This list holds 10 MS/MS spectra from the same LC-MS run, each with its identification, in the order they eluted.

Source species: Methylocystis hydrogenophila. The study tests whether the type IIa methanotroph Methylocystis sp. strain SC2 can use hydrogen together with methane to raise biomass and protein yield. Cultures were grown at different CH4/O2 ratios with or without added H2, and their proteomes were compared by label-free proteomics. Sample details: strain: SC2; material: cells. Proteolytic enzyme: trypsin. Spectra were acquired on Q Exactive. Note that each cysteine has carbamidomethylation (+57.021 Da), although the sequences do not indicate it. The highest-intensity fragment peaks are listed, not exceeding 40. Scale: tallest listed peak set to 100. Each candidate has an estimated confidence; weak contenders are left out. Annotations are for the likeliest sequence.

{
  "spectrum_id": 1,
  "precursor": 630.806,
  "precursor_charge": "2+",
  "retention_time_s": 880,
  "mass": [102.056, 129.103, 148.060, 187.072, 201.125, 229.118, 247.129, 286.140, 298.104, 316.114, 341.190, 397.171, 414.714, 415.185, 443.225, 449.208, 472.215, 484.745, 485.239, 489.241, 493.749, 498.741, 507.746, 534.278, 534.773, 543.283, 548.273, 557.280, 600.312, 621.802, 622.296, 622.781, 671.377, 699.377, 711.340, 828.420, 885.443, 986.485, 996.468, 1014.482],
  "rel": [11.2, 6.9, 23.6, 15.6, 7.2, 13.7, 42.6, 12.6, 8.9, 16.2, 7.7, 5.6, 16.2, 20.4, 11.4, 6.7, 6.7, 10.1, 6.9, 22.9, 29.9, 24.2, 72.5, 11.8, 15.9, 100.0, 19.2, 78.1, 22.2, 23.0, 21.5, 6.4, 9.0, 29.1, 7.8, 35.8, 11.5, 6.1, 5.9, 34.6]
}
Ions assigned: 557.280 -> b10++ | 507.746 -> b9++ | 247.129 -> y2+ | 828.420 -> b7+ | 1014.482 -> b9+ | 699.377 -> b6+ | 498.741 -> b9-H2O++ | 148.060 -> y1+ | 621.802 -> precursor-H2O++ | 600.312 -> b5+ | 622.296 -> precursor-NH3++ | 415.185 -> y4-H2O+ | 548.273 -> b10-H2O++ | 414.714 -> b7++ | 316.114 -> int(EEG) | 187.072 -> int(EG) | 229.118 -> y2-H2O+ | 286.140 -> int(VEG) | 885.443 -> b8+ | 443.225 -> b8++ | 102.056 -> E immonium | 298.104 -> int(EEG-H2O) | 341.190 -> b6-H2O++ | 472.215 -> b4+ | 986.485 -> a9+ | 996.468 -> b9-H2O+
ID: REEGKVEGEVE (very high)
Chemical formula: C51H85N15O22
Monoisotopic mass: 1259.5994 Da
Neutral mass: 1259.597 Da

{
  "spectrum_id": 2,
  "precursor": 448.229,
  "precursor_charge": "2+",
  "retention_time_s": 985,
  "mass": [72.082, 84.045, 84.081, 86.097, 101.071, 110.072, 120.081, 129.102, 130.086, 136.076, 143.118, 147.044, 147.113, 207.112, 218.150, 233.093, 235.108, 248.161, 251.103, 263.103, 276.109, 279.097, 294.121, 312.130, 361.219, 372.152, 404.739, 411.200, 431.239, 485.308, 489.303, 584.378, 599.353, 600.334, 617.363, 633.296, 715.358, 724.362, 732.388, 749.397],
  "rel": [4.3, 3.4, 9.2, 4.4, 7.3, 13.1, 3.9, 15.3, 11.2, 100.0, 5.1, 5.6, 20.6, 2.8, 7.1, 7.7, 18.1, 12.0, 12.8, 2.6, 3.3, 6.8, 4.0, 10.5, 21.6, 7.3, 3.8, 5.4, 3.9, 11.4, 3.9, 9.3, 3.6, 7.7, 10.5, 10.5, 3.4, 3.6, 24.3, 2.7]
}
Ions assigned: 136.076 -> Y immonium | 732.388 -> y6+ | 147.113 -> y1+ | 129.102 -> y1-H2O+ | 251.103 -> a2+ | 248.161 -> y2+ | 130.086 -> y1-NH3+ | 617.363 -> y5+ | 84.081 -> K-NH3 immonium | 600.334 -> y5-NH3+ | 101.071 -> Q immonium | 372.152 -> int(DQQ) | 279.097 -> b2+ | 86.097 -> L/I immonium | 489.303 -> y4+ | 599.353 -> y5-H2O+ | 84.045 -> Q-NH3 immonium | 715.358 -> y6-NH3+
ID: YDQQITK (very high)
Chemical formula: C39H62N10O14
Monoisotopic mass: 894.4447 Da
Neutral mass: 894.443 Da

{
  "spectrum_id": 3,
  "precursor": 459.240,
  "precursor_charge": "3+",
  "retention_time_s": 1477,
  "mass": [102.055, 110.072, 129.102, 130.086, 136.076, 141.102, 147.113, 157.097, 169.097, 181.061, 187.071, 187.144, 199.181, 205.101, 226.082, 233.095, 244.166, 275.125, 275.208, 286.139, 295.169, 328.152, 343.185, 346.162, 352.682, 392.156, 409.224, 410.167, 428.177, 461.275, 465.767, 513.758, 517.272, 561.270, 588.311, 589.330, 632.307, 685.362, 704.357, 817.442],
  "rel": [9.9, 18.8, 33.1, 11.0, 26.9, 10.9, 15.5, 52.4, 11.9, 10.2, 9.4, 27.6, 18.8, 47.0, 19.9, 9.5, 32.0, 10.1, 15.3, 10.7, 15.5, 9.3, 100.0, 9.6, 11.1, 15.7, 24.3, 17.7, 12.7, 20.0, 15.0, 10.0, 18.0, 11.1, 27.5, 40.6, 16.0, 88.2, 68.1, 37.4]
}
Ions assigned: 704.357 -> y7+ | 589.330 -> y6+ | 817.442 -> y8+ | 129.102 -> y1-H2O+ | 409.224 -> y8++ | 461.275 -> y4+ | 226.082 -> b2-H2O+ | 295.169 -> y6++ | 147.113 -> y1+ | 275.208 -> y2+ | 465.767 -> y9++ | 428.177 -> b4-H2O+ | 352.682 -> y7++ | 130.086 -> y1-NH3+ | 286.139 -> int(IDG) | 102.055 -> a1+
ID: ENTTIIDGAGEKK (very high)
Chemical formula: C57H98N16O23
Monoisotopic mass: 1374.6991 Da
Neutral mass: 1374.698 Da

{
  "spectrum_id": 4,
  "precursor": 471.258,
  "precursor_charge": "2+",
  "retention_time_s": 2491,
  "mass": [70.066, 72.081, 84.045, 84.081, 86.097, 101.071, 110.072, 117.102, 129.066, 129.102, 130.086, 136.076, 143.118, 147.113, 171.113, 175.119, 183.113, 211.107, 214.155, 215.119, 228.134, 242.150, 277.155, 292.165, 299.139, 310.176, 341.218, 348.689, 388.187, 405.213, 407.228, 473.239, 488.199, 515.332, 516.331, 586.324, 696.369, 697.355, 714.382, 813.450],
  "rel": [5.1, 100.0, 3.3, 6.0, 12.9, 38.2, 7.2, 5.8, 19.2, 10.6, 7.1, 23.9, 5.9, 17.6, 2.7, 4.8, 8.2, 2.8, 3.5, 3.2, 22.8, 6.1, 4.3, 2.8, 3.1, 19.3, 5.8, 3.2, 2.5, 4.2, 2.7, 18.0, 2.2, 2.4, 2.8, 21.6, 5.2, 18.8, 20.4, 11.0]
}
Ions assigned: 72.081 -> V immonium | 101.071 -> a2+ | 136.076 -> Y immonium | 228.134 -> b3+ | 586.324 -> y4+ | 714.382 -> y5+ | 310.176 -> y2+ | 129.066 -> b2+ | 697.355 -> y5-NH3+ | 473.239 -> y3+ | 147.113 -> y1+ | 86.097 -> L/I immonium | 813.450 -> y6+ | 129.102 -> y1-H2O+ | 130.086 -> y1-NH3+ | 242.150 -> int(QI) | 84.081 -> K-NH3 immonium | 143.118 -> int(AV-CO) | 341.218 -> int(VQI) | 277.155 -> int(IY) | 405.213 -> int(QIY) | 214.155 -> int(QI-CO) | 84.045 -> Q-NH3 immonium | 292.165 -> y2-H2O+ | 171.113 -> int(AV) | 407.228 -> y6++
ID: GAVQIYYK (very high)
Chemical formula: C45H68N10O12
Monoisotopic mass: 940.5018 Da
Neutral mass: 940.501 Da

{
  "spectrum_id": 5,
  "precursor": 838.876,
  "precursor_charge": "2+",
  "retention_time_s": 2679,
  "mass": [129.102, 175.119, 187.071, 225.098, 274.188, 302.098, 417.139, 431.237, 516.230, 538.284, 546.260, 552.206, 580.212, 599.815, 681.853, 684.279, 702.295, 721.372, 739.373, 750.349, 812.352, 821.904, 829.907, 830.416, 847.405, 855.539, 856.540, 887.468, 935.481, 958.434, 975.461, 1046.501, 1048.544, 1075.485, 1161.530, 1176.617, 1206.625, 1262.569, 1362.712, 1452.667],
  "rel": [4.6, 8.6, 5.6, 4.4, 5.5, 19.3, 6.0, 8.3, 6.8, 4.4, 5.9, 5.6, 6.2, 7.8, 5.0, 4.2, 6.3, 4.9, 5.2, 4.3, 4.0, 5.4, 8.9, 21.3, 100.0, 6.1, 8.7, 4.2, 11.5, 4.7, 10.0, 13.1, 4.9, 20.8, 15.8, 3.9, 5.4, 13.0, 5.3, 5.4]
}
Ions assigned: 847.405 -> y7+ | 302.098 -> b3+ | 1161.530 -> y10+ | 1046.501 -> y9+ | 1262.569 -> y11+ | 975.461 -> y8+ | 175.119 -> y1+ | 431.237 -> y3+ | 516.230 -> b5+ | 702.295 -> b7+ | 546.260 -> y4+ | 187.071 -> b2+ | 958.434 -> y8-NH3+ | 750.349 -> y6+ | 684.279 -> b7-H2O+ | 812.352 -> b8-H2O+
ID: GEDLTDAQPGFDQQR (very high)
Chemical formula: C69H105N21O28
Monoisotopic mass: 1675.7438 Da
Neutral mass: 1675.737 Da

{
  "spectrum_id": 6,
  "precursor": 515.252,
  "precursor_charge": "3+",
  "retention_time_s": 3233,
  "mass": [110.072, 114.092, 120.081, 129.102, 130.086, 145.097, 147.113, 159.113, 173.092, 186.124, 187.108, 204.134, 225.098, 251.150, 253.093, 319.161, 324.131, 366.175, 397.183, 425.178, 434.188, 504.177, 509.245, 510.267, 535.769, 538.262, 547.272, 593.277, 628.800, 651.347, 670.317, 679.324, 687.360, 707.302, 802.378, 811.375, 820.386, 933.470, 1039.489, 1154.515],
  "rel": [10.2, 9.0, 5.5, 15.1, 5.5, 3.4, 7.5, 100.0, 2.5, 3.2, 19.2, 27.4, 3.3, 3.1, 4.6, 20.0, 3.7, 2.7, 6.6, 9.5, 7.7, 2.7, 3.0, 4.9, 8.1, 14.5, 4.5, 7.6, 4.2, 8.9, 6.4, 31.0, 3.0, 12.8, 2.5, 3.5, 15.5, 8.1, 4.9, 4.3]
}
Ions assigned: 159.113 -> a2+ | 679.324 -> y12++ | 204.134 -> y2+ | 319.161 -> y3+ | 187.108 -> b2+ | 820.386 -> y7+ | 129.102 -> y1-H2O+ | 707.302 -> y6+ | 110.072 -> H immonium | 425.178 -> int(TADH) | 535.769 -> y9++ | 933.470 -> y8+ | 434.188 -> y4+ | 593.277 -> y10++ | 147.113 -> y1+ | 670.317 -> y12-H2O++ | 130.086 -> y1-NH3+ | 253.093 -> int(DH) | 547.272 -> y5+ | 628.800 -> y11++ | 324.131 -> int(ADH) | 145.097 -> int(TA-CO) | 225.098 -> int(DH-CO) | 186.124 -> y2-H2O+ | 251.150 -> int(HL) | 509.245 -> precursor-H2O+++ | 366.175 -> int(DHL) | 504.177 -> int(CLDD) | 173.092 -> int(TA) | 802.378 -> y7-H2O+
ID: SVTADHLICLDDGK (very high)
Chemical formula: C64H106N18O24S
Monoisotopic mass: 1542.7348 Da
Neutral mass: 1542.734 Da

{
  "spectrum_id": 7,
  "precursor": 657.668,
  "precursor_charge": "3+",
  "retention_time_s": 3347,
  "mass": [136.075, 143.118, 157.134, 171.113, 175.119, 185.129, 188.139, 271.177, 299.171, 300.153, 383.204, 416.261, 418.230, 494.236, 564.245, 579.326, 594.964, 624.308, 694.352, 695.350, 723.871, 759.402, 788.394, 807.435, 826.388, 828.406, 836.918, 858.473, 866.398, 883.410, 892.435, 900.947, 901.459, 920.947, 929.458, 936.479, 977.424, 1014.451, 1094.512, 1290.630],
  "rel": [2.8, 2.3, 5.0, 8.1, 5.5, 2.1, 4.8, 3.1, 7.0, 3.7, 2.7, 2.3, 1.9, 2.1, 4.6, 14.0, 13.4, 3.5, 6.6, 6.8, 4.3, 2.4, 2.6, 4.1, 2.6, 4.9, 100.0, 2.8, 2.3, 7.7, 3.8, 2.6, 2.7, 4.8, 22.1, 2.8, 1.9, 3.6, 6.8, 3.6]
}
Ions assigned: 836.918 -> y13++ | 929.458 -> y15++ | 579.326 -> y4+ | 171.113 -> b2+ | 299.171 -> b3+ | 694.352 -> y5+ | 175.119 -> y1+ | 828.406 -> y13-NH3++ | 920.947 -> y15-NH3++ | 723.871 -> y11++ | 807.435 -> y6+ | 892.435 -> y14-NH3++ | 1290.630 -> y10+ | 271.177 -> a3+ | 936.479 -> y7+ | 136.075 -> Y immonium | 383.204 -> int(PER) | 788.394 -> y12++ | 900.947 -> y14++ | 416.261 -> y3+ | 143.118 -> a2+
ID: LGQPERPQEELDYLQR (very high)
Chemical formula: C85H135N25O29
Monoisotopic mass: 1969.9858 Da
Neutral mass: 1969.982 Da
Likely also present: LGEMGMASSFQR, 2+, precursor 657.30. Ions: 300.153 -> b3+ | 624.308 -> y5+ | 695.350 -> y6+ | 826.388 -> y7+ | 883.410 -> y8+ | 1014.451 -> y9+

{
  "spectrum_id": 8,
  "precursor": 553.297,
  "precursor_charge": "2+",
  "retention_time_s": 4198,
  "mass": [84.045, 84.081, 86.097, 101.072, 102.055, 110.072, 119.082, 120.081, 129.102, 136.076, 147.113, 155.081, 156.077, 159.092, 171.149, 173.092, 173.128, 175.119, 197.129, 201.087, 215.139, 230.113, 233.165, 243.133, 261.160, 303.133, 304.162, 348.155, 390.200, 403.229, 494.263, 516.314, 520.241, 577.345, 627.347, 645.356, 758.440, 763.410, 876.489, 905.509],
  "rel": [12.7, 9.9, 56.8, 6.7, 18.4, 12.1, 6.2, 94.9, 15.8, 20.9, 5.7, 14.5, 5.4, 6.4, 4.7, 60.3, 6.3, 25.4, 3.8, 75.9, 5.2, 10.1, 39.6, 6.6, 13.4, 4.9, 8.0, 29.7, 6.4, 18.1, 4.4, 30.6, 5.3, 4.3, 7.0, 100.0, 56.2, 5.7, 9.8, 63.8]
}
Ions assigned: 645.356 -> y5+ | 120.081 -> F immonium | 201.087 -> b2+ | 905.509 -> y7+ | 173.092 -> a2+ | 86.097 -> L/I immonium | 758.440 -> y6+ | 233.165 -> int(FI-CO) | 516.314 -> y4+ | 348.155 -> b3+ | 175.119 -> y1+ | 102.055 -> E immonium | 403.229 -> y3+ | 261.160 -> int(FI) | 84.045 -> E-H2O immonium | 304.162 -> y2+ | 627.347 -> y5-H2O+ | 243.133 -> int(IE) | 390.200 -> int(EFI) | 215.139 -> int(IE-CO)
ID: AEFIEIVER (very high)
Chemical formula: C50H80N12O16
Monoisotopic mass: 1104.5815 Da
Neutral mass: 1104.579 Da

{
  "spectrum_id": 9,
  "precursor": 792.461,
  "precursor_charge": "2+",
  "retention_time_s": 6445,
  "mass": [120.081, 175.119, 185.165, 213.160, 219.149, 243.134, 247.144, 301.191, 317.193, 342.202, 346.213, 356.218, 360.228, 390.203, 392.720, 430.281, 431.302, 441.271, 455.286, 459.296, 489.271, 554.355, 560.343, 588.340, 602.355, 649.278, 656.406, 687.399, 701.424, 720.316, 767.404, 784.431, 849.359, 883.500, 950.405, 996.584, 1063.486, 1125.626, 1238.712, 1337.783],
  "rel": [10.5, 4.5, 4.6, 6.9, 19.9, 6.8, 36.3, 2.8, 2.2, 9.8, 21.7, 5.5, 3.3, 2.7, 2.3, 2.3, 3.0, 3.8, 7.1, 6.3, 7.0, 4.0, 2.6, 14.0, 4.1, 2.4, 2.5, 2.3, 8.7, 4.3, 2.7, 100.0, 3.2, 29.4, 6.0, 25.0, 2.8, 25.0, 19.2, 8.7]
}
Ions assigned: 784.431 -> y7+ | 247.144 -> b2+ | 883.500 -> y8+ | 1125.626 -> y10+ | 996.584 -> y9+ | 346.213 -> b3+ | 219.149 -> a2+ | 1238.712 -> y11+ | 588.340 -> b5+ | 120.081 -> F immonium | 342.202 -> int(VLE) | 1337.783 -> y12+ | 701.424 -> b6+ | 455.286 -> int(VLEL) | 213.160 -> int(VL) | 243.134 -> int(LE) | 459.296 -> b4+ | 356.218 -> int(LEL) | 185.165 -> int(VL-CO) | 175.119 -> y1+ | 441.271 -> int(VVLE) | 431.302 -> a4+ | 767.404 -> y7-NH3+ | 560.343 -> a5+ | 392.720 -> y7++ | 430.281 -> y4+ | 317.193 -> y3+
ID: FVVLELVPQELAAR (very high)
Chemical formula: C74H122N18O20
Monoisotopic mass: 1582.9083 Da
Neutral mass: 1582.907 Da

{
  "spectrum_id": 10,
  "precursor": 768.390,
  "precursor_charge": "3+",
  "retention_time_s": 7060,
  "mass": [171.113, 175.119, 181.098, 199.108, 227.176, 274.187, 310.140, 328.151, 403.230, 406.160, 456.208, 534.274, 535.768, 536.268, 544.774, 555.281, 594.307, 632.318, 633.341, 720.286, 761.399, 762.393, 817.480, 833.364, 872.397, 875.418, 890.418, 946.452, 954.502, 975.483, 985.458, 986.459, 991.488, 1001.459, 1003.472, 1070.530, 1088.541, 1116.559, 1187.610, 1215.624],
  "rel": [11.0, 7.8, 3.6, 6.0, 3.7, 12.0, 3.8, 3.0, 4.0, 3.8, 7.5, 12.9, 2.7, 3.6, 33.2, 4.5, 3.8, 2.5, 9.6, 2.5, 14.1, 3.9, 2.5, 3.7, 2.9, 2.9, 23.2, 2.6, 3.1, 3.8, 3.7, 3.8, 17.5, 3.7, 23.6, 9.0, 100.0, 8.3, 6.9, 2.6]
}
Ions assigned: 1088.541 -> y9+ | 544.774 -> y9++ | 1003.472 -> b9+ | 991.488 -> y8+ | 761.399 -> y6+ | 534.274 -> y4+ | 274.187 -> y2+ | 171.113 -> b2+ | 633.341 -> y5+ | 1070.530 -> y9-H2O+ | 1116.559 -> b10+ | 175.119 -> y1+ | 456.208 -> int(PTEQ) | 1187.610 -> y10+ | 199.108 -> int(PT) | 555.281 -> int(PTEQV) | 403.230 -> y3+ | 762.393 -> precursor-H2O+++ | 406.160 -> int(FEE) | 594.307 -> y10++ | 986.459 -> b9-H2O+ 13C | 310.140 -> int(PTE-H2O) | 975.483 -> a9+ | 227.176 -> int(IL) | 985.458 -> b9-H2O+ | 181.098 -> int(PT-H2O) | 536.268 -> y9-H2O++ 13C | 328.151 -> int(PTE) | 535.768 -> y9-H2O++ | 1215.624 -> b11+
ID: GLADQFEEILVPTEQVMEVR (very high)
Chemical formula: C101H163N25O34S
Monoisotopic mass: 2302.1515 Da
Neutral mass: 2302.148 Da